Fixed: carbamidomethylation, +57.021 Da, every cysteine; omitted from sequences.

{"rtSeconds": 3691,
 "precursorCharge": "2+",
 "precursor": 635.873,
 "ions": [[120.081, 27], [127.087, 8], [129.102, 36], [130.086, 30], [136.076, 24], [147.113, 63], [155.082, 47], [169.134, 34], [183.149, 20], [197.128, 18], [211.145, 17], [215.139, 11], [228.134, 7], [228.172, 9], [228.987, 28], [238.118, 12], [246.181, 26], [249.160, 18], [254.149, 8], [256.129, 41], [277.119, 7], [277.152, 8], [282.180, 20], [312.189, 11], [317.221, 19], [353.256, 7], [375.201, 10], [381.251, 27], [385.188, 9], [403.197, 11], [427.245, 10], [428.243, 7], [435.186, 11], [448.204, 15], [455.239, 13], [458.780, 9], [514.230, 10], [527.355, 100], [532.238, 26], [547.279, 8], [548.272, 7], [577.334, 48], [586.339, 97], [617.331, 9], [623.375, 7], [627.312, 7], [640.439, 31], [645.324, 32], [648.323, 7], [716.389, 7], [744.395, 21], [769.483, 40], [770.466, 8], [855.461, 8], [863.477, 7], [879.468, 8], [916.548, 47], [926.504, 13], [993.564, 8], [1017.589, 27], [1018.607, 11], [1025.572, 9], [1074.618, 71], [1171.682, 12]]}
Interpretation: VPGTFEIPLAVK
Probability: 0.99
Lower-ranked matches: none found
PTMs: none
Calculated monoisotopic mass: 1269.7333 Da
Bond coverage: 10 of 11
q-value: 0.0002
Precursor neutral mass: 1269.731 Da
Fragment annotation:
147.113: y1+
246.181: y2+
317.221: y3+
527.355: y5+
640.439: y6+
769.483: y7+
916.548: y8+
458.780: y8++
1017.589: y9+
1074.618: y10+
1171.682: y11+
586.339: y11++
197.128: b2+
254.149: b3+
744.395: b7+
1025.572: b10+
129.102: y1-H2O+
130.086: y1-NH3+
228.172: y2-H2O+
577.334: y11-H2O++
169.134: a2+
127.087: internal-PG-CO
155.082: internal-PG
183.149: internal-IP-CO
211.145: internal-IP
238.118: internal-PGT-H2O
256.129: internal-PGT
277.119: internal-FE
282.180: internal-PLA
381.251: internal-PLAV
403.197: internal-PGTF
435.186: internal-GTFE
532.238: internal-PGTFE
645.324: internal-PGTFEI
120.081: F immonium

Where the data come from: Experimental condition: organism: Metallosphaera javensis and Candidatus Micrarchaeota ARM-1; material: whole cells; treatment: co-culture with symbiont ARM-1. Digestion protease: trypsin. These are HCD spectra acquired on Orbitrap Exploris 480.